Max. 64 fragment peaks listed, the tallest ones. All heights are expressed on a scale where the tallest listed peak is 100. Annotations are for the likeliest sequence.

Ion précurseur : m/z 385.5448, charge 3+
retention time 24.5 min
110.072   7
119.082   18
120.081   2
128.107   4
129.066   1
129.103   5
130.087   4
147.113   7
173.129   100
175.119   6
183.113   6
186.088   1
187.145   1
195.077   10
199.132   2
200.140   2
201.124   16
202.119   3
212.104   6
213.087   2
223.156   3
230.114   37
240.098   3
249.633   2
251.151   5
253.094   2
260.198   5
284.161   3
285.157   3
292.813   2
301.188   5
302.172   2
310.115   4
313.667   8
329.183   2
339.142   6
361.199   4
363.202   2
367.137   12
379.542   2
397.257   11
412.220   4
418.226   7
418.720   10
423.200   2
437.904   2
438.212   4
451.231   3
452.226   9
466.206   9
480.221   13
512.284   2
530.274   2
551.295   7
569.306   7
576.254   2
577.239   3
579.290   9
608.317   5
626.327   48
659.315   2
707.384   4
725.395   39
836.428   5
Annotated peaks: 147.11: y1 +K, 260.20: y2 +I, 397.26: y3 +H, 199.13: y3++, 512.28: y4 +D, 569.31: y5 +G, 285.16: y5++, 626.33: y6 +G, 313.67: y6++, 725.40: y7 +V, 363.20: y7++, 201.12: b2 +SL, 302.17: b3 +T, 129.10: y1-H2O, 130.09: y1-NH3, 551.30: y5-H2O, 608.32: y6-H2O, 707.38: y7-H2O, 836.43: y8-NH3, 418.23: y8-H2O++, 418.72: y8-NH3++, 183.11: b2-H2O, 284.16: b3-H2O, 412.22: b4-H2O, 173.13: a2, 379.54: precursor-H2O+++, 202.12: internal TQ-CO, 212.10: internal TQ-H2O, 223.16: internal HI-CO, 230.11: internal TQ, 251.15: internal HI, 253.09: internal DH, 310.12: internal GDH, 329.18: internal TQV, 367.14: internal GGDH, 423.20: internal GDHI, 110.07: immonium H
Match: SLTQVGGDHIK
Certainty: firm
Mods: none | Error: +3.0 ppm | Intensity explained: 75% | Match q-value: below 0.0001 | Observed mass: 1153.613 Da

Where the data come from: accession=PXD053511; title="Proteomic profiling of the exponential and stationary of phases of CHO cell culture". Source organism: Cricetulus griseus. The sample: strain: CHO-K1GS (non-antibody producing); material: cell pellet; medium: CD FortiCHO with 4 mM L-glutamine; treatment: cycloheximide before harvest; dose: 100 µg/ml for 5 min; time: 96 h (exponential phase). Proteins were proteolysed with trypsin. Instrument: Orbitrap Eclipse (fragmentation by HCD).